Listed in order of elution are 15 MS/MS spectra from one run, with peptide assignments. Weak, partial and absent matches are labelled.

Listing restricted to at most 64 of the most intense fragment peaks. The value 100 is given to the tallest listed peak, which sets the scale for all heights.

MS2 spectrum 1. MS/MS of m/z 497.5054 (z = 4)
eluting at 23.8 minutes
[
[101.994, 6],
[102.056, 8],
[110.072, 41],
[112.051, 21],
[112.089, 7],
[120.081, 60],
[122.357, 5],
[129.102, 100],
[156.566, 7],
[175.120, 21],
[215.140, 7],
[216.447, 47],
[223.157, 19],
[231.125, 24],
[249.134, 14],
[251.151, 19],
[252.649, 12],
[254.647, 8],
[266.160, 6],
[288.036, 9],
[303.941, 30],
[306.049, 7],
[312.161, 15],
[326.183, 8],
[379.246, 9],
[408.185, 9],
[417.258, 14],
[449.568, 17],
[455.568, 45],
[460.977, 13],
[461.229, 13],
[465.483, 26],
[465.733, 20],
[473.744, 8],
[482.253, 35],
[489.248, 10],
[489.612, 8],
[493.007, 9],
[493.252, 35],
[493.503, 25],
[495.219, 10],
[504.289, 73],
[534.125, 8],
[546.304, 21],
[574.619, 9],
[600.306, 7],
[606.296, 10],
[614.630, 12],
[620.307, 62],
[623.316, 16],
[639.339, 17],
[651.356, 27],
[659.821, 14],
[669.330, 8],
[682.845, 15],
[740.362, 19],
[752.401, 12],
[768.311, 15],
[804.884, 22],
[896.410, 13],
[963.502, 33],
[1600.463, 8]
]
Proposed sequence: KHIEDSGEKPNTFSNKR
Certainty: very strong, 99%
PTMs: none | Theoretical neutral mass: 1985.9919 Da | Precursor mass error: +0.3 ppm | From protein: Secretogranin-1 (Chgb, P16014) | Organism: Mus musculus
Peak assignments:
102.056	immonium E
110.072	immonium H
112.089	immonium R-NH3
120.081	immonium F
175.120	y1+
223.157	internal HI-CO
249.134	b2-NH3+
251.151	internal HI
252.649	y4++
254.647	b4++
266.160	b2+
312.161	b5++
326.183	y5++
379.246	b3+
417.258	y3+
455.568	y12+++
465.483	y16++++
465.733	y16++++ iso1
473.744	y8-NH3++
482.253	y8++
493.007	precursor-H2O++++
493.252	precursor-NH3++++
493.503	precursor-NH3++++ iso1
495.219	internal HIED
504.289	y4+
546.304	y9++
574.619	y15+++
620.307	y16+++
623.316	b5+
639.339	y11++
651.356	y5+
659.821	b12-H2O++
682.845	y12++
740.362	y13++
752.401	y6+
804.884	y14++
896.410	b8+
963.502	y8+

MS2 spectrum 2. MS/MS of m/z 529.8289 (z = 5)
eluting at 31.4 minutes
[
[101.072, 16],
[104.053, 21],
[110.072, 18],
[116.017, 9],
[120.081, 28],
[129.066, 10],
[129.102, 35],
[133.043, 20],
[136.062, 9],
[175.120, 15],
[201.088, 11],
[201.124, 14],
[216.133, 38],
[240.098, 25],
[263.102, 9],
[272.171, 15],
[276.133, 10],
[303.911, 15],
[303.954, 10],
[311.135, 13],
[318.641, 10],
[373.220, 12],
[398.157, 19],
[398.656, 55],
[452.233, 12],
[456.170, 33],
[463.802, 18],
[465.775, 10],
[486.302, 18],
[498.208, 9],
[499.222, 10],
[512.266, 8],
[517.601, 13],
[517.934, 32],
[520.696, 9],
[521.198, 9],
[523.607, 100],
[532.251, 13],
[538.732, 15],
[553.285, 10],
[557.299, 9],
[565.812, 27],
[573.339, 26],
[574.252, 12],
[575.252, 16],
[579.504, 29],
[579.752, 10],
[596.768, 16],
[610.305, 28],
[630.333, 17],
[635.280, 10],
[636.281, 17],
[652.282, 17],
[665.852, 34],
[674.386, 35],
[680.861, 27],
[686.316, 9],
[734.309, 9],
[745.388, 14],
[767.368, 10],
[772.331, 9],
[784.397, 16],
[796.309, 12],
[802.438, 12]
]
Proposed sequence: QAMPQANHTDAC[+57.0215]QEC[+57.0215]GHVGPGHSR
Certainty: strong, 90%
PTMs: carbamidomethylation on C12 and carbamidomethylation on C15 | Theoretical neutral mass: 2644.1078 Da | Precursor mass error: +0.1 ppm | From protein: Pleckstrin homology domain-containing family A member 7 (Plekha7, Q3UIL6) | Organism: Mus musculus
Peak assignments:
101.072	a1+
104.053	immonium M
110.072	immonium H
133.043	immonium C(cam)
175.120	y1+
452.233	y9++
463.802	y21^5
532.251	y10++
538.732	b10-H2O++
553.285	y5+
574.252	b11-H2O++
596.768	y11++
610.305	y6+
652.282	y12-NH3++
772.331	y21+++
Further peaks fit a co-eluting peptide: QQAEAEKQTSLTPR (3+), giving y2+ 272.171, y3+ 373.220, y4+ 486.302, y5+ 573.339, y6+ 674.386, y7+ 802.438

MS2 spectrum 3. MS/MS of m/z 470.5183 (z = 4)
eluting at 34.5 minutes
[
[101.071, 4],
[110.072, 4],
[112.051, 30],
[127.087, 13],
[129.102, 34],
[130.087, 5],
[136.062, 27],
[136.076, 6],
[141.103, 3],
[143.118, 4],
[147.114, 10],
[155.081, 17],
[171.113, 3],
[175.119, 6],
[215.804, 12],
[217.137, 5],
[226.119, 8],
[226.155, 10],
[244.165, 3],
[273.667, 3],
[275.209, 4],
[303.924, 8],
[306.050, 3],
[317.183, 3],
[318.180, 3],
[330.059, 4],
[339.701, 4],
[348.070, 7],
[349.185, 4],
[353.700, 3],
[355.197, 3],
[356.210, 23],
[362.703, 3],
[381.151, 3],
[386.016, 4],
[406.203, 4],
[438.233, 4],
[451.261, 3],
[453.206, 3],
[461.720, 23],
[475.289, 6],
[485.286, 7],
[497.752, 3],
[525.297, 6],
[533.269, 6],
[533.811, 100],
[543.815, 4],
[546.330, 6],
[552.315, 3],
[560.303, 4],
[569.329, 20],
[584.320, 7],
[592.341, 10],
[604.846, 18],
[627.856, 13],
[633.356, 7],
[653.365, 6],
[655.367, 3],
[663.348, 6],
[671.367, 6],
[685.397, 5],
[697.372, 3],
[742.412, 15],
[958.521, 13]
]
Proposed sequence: KPLGSSTAAPQRPIATQR
Certainty: very strong, 99%
PTMs: none | Theoretical neutral mass: 1878.0435 Da | Precursor mass error: +0.3 ppm | From protein: Microtubule-associated protein RP/EB family member 1 (Mapre1, Q61166) | Organism: Mus musculus
Peak assignments:
101.071	immonium Q
175.119	y1+
226.155	b2+
355.197	internal PLGS
356.210	y9+++
362.703	b8-H2O++
485.286	y8++
525.297	y9-NH3++
533.811	y9++
552.315	b6-H2O+
569.329	y10++
584.320	y17+++
604.846	y11++
653.365	b7-H2O+
655.367	y12++
671.367	b7+
685.397	y6+
742.412	b8+
Further peaks fit a co-eluting peptide: GPAPKPDLSAAEKK (3+), giving y1+ 147.114, b2+ 155.081, b3+ 226.119, y2+ 275.209, y4+ 475.289, y6+ 633.356, b7+ 663.348, y9+ 958.521

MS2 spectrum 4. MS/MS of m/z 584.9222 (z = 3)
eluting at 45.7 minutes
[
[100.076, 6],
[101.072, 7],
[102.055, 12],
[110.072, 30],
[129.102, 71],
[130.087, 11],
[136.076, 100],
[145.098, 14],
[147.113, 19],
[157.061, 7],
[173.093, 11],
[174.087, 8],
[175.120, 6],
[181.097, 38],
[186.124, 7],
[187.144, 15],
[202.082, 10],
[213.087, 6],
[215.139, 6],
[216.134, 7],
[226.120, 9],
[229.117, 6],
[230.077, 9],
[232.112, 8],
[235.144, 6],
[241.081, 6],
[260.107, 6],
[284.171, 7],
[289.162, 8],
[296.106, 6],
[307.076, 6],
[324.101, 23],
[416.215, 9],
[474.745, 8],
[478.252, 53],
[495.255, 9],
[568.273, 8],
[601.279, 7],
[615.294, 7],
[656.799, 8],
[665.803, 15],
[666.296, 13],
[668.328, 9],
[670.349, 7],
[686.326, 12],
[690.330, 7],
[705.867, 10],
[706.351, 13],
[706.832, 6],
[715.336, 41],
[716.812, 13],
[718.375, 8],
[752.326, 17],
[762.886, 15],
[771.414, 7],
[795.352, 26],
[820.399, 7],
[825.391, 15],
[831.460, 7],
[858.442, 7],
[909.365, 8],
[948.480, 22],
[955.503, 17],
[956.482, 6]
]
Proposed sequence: YC[+57.0215]VEEEEKAAEMHK
Certainty: very strong, 99%
PTMs: carbamidomethylation on C2 | Theoretical neutral mass: 1751.7495 Da | Precursor mass error: -2.7 ppm | From protein: General transcription factor II-I (Gtf2i, Q9ESZ8) | Organism: Mus musculus
Peak assignments:
102.055	immonium E
110.072	immonium H
129.102	y1-H2O+
130.087	y1-NH3+
136.076	immonium Y
147.113	y1+
284.171	y2+
296.106	a2+
324.101	b2+
601.279	y10++
615.294	y5+
656.799	y11-H2O++
665.803	y11++
686.326	y6+
706.832	y12-NH3++
715.336	y12++
795.352	y13++

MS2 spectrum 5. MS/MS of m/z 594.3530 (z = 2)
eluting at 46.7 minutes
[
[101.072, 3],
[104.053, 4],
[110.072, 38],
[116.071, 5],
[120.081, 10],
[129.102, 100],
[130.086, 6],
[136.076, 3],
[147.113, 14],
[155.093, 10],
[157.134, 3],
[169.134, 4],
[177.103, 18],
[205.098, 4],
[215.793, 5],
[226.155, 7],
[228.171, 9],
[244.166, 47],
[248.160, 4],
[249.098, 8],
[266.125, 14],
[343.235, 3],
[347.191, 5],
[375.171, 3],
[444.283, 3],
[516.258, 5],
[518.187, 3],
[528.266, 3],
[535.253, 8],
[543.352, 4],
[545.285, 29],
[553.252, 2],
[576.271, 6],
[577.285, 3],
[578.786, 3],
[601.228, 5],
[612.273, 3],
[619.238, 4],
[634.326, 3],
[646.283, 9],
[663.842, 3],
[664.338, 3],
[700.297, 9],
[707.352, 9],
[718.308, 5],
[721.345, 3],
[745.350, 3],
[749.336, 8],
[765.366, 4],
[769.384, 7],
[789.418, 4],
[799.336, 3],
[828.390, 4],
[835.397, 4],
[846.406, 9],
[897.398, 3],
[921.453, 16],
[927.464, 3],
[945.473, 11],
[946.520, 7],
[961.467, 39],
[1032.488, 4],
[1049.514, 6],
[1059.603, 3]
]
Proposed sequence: KLEAAATALATK
Certainty: strong, 90%
PTMs: none | Theoretical neutral mass: 1186.6921 Da | Precursor mass error: -0.6 ppm | From protein: Large ribosomal subunit protein uL4 (Rpl4, Q9D8E6) | Organism: Mus musculus
Peak assignments:
129.102	y1-H2O+
130.086	y1-NH3+
147.113	y1+
248.160	y2+
343.235	a3+
946.520	y10+
1059.603	y11+
Further peaks fit a co-eluting peptide: VKGDMDVTVPK (2+), giving b2+ 228.171, y2+ 244.166, y4+ 444.283, y5+ 543.352, b6+ 646.283, b7+ 745.350, y7+ 789.418, b8+ 846.406, b9+ 945.473, y9+ 961.467

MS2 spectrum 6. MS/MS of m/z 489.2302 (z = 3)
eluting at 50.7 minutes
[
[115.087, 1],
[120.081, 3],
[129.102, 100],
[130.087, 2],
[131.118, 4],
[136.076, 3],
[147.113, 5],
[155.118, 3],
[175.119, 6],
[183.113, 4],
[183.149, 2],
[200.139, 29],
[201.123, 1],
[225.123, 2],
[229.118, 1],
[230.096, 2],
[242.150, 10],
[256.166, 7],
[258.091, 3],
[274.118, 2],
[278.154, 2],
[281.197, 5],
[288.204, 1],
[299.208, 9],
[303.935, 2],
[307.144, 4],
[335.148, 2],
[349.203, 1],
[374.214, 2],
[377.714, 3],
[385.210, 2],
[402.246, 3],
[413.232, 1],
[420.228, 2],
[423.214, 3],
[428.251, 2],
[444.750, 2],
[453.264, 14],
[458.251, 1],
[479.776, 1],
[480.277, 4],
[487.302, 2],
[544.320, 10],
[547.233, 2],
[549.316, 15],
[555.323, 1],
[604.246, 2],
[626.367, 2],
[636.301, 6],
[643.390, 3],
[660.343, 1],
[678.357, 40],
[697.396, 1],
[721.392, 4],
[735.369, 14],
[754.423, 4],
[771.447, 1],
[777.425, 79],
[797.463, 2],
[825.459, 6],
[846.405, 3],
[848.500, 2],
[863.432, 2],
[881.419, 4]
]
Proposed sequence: GKALEDFTGPDC[+57.0215]R
Certainty: weak, 55%
Peak assignments:
120.081	b3-H2O++
175.119	y1+
274.118	y4++
335.148	y2+
423.214	b8-NH3++
547.233	y4+
604.246	y5+
Further peaks fit a co-eluting peptide: TRPTVAAGAVGLAQR (3+), giving y3+ 374.214, y5+ 544.320, b5+ 555.323, y6+ 643.390, b7+ 697.396, b8+ 754.423, y8+ 771.447, b9+ 825.459

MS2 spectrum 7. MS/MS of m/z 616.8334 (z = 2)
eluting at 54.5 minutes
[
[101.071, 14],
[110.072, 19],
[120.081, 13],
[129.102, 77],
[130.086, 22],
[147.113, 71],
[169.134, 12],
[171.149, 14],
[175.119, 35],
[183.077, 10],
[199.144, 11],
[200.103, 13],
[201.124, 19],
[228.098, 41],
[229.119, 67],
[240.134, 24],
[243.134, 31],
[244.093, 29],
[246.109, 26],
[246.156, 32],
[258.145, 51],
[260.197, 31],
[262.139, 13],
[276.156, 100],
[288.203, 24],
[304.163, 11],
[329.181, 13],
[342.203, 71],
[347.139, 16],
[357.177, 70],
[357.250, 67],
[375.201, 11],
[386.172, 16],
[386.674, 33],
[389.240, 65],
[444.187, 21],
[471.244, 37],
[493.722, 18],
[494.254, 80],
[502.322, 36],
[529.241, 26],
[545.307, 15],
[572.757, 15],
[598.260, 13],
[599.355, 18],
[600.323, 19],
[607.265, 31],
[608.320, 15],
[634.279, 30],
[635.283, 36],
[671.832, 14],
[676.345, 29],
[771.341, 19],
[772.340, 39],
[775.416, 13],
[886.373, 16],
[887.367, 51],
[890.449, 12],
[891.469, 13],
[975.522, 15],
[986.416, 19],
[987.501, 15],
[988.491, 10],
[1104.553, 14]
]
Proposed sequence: KEMEQLVLDK
Certainty: strong, 90%
PTMs: none | Theoretical neutral mass: 1231.6482 Da | Precursor mass error: +3.3 ppm | From protein: Synapse-associated protein 1 (Syap1, Q9D5V6) | Organism: Mus musculus
Peak assignments:
101.071	immonium Q
129.102	y1-H2O+
130.086	y1-NH3+
147.113	y1+
240.134	b2-H2O+
258.145	b2+
262.139	y2+
608.320	precursor-NH3++
975.522	y8+
1104.553	y9+

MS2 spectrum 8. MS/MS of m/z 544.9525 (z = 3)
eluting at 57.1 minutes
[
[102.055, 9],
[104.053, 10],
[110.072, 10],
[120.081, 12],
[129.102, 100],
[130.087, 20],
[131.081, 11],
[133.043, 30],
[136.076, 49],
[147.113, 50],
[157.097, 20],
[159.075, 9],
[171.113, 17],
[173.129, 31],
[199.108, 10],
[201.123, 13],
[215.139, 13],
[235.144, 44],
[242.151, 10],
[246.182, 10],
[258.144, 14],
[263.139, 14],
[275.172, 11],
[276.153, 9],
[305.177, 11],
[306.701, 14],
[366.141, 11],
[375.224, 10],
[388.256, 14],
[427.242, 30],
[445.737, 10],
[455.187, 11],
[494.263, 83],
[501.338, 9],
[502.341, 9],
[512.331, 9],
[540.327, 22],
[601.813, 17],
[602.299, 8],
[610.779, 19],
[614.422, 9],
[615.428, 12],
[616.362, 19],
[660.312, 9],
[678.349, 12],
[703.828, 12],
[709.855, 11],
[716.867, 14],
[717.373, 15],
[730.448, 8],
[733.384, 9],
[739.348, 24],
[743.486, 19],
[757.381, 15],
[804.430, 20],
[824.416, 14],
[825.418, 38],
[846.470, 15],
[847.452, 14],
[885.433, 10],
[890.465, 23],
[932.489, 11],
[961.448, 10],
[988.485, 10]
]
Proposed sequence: RAAQLC[+57.0215]GAGMAAVVEK as its M+1 isotope
Certainty: strong, 90%
PTMs: carbamidomethylation on C6 | Theoretical neutral mass: 1630.8283 Da
Peak assignments:
102.055	immonium E
104.053	immonium M
129.102	y1-H2O+
130.087	y1-NH3+
133.043	immonium C(cam)
147.113	y1+
242.151	internal AAV
258.144	y2-H2O+
276.153	y2+
375.224	y3+
427.242	b4+
512.331	a5+
540.327	b5+
616.362	y6+
757.381	b7+
804.430	y8+
885.433	b9+
932.489	y10+

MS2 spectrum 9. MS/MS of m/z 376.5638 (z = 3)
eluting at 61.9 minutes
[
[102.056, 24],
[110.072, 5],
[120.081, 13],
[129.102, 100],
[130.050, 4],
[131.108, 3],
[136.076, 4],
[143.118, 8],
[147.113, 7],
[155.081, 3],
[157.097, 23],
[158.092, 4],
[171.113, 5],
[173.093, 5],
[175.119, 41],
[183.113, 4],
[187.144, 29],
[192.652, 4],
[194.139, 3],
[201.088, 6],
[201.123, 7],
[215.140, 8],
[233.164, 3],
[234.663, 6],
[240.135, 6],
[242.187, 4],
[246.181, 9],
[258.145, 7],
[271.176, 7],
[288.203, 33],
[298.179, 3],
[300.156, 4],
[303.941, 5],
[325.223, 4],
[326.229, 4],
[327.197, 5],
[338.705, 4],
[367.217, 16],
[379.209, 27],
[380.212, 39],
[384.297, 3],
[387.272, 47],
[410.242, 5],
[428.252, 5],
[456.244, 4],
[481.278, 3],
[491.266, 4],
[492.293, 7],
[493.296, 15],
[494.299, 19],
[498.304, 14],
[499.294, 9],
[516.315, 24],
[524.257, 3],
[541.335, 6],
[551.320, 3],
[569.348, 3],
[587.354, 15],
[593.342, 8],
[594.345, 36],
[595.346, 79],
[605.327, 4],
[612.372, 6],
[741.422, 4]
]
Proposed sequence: LKGLEAEVLR
Certainty: strong, 95%
PTMs: none | Theoretical neutral mass: 1126.6710 Da | Precursor mass error: -1.3 ppm | From protein: Myosin-14 (Myh14, Q6URW6) | Organism: Mus musculus
Peak assignments:
102.056	immonium E
158.092	y1-NH3+
175.119	y1+
194.139	y3++
242.187	b2+
288.203	y2+
298.179	b6-NH3++
300.156	internal GLE
387.272	y3+
498.304	y4-H2O+
516.315	y4+
541.335	b5+
587.354	y5+
595.346	b6-NH3+
612.372	b6+
741.422	b7+
Further peaks fit a co-eluting peptide: GVTLGFR (2+), giving b2+ 157.097, b3+ 258.145, y3+ 379.209, b5+ 428.252, y4+ 492.293, y5+ 593.342

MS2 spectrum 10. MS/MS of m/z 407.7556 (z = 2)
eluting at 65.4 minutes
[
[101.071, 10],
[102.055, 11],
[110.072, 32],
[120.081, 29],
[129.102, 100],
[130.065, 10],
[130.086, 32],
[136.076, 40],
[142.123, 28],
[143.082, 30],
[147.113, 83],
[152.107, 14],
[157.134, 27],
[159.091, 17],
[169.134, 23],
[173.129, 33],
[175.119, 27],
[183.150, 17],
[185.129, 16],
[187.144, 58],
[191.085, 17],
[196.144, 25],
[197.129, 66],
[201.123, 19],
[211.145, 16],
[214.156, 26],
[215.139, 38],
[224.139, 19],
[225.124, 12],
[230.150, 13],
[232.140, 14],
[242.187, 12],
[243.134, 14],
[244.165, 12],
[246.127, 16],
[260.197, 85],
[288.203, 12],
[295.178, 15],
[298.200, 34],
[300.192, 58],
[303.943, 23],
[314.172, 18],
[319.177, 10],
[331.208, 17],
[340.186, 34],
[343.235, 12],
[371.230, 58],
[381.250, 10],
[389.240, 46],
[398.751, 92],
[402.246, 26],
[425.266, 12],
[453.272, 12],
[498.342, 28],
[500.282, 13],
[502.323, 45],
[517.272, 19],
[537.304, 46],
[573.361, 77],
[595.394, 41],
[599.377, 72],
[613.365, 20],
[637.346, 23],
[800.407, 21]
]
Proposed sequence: QLAIELK
Certainty: very strong, 99%
PTMs: none | Theoretical neutral mass: 813.4960 Da | Precursor mass error: +0.8 ppm | From protein: Serine/threonine-protein kinase N1 (Pkn1, P70268) | Organism: Mus musculus
Peak assignments:
101.071	a1+
102.055	immonium E
129.102	y1-H2O+
130.086	y1-NH3+
147.113	y1+
214.156	a2+
224.139	b2-H2O+
225.124	b2-NH3+
242.187	y2-H2O+
260.197	y2+
295.178	b3-H2O+
314.172	internal AIE
371.230	y3-H2O+
389.240	y3+
398.751	precursor-H2O++
502.323	y4+
537.304	b5-H2O+
573.361	y5+

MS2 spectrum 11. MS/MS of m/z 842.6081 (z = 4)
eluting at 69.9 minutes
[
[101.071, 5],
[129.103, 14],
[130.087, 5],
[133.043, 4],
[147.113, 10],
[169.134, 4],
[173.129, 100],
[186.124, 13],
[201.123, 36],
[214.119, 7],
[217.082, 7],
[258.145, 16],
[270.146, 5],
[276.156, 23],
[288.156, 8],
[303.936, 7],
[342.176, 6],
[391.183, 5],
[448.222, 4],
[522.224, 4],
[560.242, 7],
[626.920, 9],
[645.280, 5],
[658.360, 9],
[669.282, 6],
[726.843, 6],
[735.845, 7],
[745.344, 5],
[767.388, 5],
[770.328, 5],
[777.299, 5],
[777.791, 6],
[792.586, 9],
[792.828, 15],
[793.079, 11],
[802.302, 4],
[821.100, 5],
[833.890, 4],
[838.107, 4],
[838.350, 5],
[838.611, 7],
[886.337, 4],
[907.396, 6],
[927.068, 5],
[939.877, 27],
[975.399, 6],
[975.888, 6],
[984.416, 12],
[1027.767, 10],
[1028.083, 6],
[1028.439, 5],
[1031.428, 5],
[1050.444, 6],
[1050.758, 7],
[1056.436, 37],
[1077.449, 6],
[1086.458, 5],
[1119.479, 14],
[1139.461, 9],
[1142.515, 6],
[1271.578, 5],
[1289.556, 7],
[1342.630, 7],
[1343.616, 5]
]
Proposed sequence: SLSEGDSHC[+57.0215]LKGFAPVEGC[+57.0215]GC[+57.0215]PDHTFMDEK
Certainty: very strong, 99%
PTMs: carbamidomethylation on C9, carbamidomethylation on C19 and carbamidomethylation on C21 | Theoretical neutral mass: 3366.4050 Da | Precursor mass error: -0.5 ppm | From protein: Mucin-2 (Muc2, Q80Z19) | Organism: Mus musculus
Peak assignments:
129.103	y1-H2O+
130.087	y1-NH3+
133.043	immonium C(cam)
147.113	y1+
173.129	a2+
186.124	internal KG
201.123	b2+
217.082	internal SE
258.145	y2-H2O+
270.146	b3-H2O+
276.156	y2+
288.156	b3+
391.183	y3+
522.224	y4+
560.242	y9++
626.920	y16+++
745.344	b14++
777.299	y13++
792.586	y28++++
838.107	precursor-H2O++++
838.350	precursor-NH3++++
907.396	y7+
927.068	y24+++
939.877	y16++
975.399	y17++
984.416	y26+++
1031.428	b28+++
1056.436	y28+++
1077.449	y19++
1086.458	b10+
1119.479	y9+
1271.578	b12+

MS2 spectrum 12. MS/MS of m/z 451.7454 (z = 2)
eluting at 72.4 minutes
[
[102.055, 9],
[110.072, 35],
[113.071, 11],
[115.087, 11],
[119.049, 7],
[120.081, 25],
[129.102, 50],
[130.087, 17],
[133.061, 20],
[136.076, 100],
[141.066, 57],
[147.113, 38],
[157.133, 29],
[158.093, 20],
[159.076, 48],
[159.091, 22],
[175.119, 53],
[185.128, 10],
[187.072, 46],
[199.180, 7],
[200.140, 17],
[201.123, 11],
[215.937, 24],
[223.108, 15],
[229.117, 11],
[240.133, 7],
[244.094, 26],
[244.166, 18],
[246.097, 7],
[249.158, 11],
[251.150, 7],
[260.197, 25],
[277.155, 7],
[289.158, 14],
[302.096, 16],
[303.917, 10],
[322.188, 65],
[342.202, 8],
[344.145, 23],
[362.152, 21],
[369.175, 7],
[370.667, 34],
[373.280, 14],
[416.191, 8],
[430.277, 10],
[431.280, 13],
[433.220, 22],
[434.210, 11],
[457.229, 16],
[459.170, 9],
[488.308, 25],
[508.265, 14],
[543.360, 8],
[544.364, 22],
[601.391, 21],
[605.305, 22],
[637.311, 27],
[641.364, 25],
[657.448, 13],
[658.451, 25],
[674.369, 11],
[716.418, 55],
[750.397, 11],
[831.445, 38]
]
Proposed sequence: ADDLDLLK
Certainty: very strong, 98%
PTMs: none | Theoretical neutral mass: 901.4757 Da | Precursor mass error: +0.6 ppm | From protein: Scavenger receptor cysteine-rich type 1 protein M130 (Cd163, Q2VLH6) | Organism: Mus musculus
Peak assignments:
129.102	y1-H2O+
130.087	y1-NH3+
147.113	y1+
159.076	a2+
187.072	b2+
260.197	y2+
302.096	b3+
342.202	internal LDL
344.145	internal DDL
373.280	y3+
457.229	internal DLDL
459.170	internal DDLD
488.308	y4+
601.391	y5+
716.418	y6+
831.445	y7+

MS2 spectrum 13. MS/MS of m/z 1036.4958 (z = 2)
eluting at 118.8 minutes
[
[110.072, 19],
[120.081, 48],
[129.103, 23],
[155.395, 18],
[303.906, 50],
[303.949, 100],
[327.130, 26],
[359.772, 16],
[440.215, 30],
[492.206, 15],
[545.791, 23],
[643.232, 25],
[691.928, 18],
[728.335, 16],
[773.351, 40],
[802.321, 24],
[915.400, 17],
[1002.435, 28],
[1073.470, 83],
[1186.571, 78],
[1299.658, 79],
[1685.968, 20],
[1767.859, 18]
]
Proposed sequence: ADFPDNILIASIMC[+57.0215]SYNK
Certainty: strong, 90%
PTMs: carbamidomethylation on C14 | Theoretical neutral mass: 2070.9754 Da | Precursor mass error: +0.8 ppm | From protein: Dihydropyrimidine dehydrogenase [NADP(+)] (Dpyd, Q8CHR6) | Organism: Mus musculus
Peak assignments:
120.081	immonium F
129.103	y1-H2O+
327.130	internal PDN
440.215	internal PDNI
643.232	b6-NH3+
773.351	b7+
802.321	y6+
915.400	y7+
1002.435	y8+
1073.470	y9+
1186.571	y10+
1299.658	y11+

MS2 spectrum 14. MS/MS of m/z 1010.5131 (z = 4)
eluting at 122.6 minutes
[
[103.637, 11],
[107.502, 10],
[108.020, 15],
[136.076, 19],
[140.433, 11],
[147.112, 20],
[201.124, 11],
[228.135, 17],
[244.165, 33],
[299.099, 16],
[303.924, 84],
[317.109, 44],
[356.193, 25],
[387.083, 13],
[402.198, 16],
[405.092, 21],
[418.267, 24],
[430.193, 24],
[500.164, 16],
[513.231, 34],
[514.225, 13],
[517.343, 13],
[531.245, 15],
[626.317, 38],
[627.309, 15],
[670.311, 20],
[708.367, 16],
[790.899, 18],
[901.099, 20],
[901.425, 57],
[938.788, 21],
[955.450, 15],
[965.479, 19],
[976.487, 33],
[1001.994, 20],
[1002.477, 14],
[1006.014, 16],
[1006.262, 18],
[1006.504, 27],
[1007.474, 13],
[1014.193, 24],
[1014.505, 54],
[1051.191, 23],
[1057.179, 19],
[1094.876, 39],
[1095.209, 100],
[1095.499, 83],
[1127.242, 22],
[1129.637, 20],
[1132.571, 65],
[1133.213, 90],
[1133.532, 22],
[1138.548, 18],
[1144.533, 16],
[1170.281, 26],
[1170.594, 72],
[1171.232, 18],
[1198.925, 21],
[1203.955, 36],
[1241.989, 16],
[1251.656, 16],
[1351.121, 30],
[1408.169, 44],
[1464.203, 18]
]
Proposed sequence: DSNLTLLNQLLLGLQQDLHHNQDASLHSSC[+57.0215]TVQTPK
Certainty: strong, 90%
PTMs: carbamidomethylation on C30 | Theoretical neutral mass: 4038.0229 Da | Precursor mass error: +0.1 ppm | From protein: Large ribosomal subunit protein bL17m (Mrpl17, Q9D8P4) | Organism: Mus musculus
Peak assignments:
147.112	y1+
228.135	y4-H2O++
244.165	y2+
299.099	b3-H2O+
317.109	b3+
356.193	internal LNQ
402.198	a4+
430.193	b4+
513.231	b5-H2O+
531.245	b5+
626.317	b6-H2O+
627.309	b6-NH3+
901.099	y24+++
938.788	y25+++
955.450	y17++
976.487	y26+++
1006.014	precursor-H2O++++
1006.262	precursor-NH3++++
1006.504	precursor-NH3++++ iso1
1007.474	y9+
1014.193	y27+++
1094.876	y29+++
1095.209	y29+++ iso1
1132.571	y30+++
1144.533	y10+
1170.281	y31+++
1203.955	y32+++
1351.121	y24++
1464.203	y26++

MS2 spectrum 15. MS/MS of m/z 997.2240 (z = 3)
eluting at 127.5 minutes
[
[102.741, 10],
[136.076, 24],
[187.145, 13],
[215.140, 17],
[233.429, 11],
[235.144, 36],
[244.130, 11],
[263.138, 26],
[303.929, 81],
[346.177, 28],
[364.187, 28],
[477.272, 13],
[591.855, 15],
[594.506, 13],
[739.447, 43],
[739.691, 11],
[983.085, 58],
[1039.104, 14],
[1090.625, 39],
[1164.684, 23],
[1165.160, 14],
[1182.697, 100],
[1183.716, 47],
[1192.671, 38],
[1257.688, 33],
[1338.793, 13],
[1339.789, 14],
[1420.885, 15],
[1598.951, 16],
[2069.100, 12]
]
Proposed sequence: YVTLEGFSQPVAVFLGVPFAKPPLGSLR
Certainty: strong, 90%
PTMs: none | Theoretical neutral mass: 2988.6477 Da | Precursor mass error: +0.8 ppm | From protein: Liver carboxylesterase 1 (Ces1, Q8VCC2) | Organism: Mus musculus
Peak assignments:
136.076	immonium Y
187.145	internal TL-CO
215.140	internal TL
235.144	a2+
263.138	b2+
346.177	b3-H2O+
364.187	b3+
477.272	b4+
591.855	y11++
739.447	y7+
983.085	y19++
1090.625	y21++
1164.684	y11-H2O+
1182.697	y11+
1192.671	y23++
1338.793	y13+
1339.789	y13+ iso1
1598.951	y15+

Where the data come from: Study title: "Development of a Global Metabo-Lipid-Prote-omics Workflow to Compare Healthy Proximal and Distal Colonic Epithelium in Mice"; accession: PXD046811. The sample analysed here came from Mus musculus. Proximal and distal colonic epithelium of healthy wild-type mice were compared using a combined metabolomics, lipidomics and proteomics workflow. Each colon region was sampled from four mice in three biopsies each. The proteomics data are label-free. Conditions of this sample: genotype: wild type; health: healthy. Digested with trypsin. The instrument was Q Exactive HF-X, and the fragmentation method was HCD.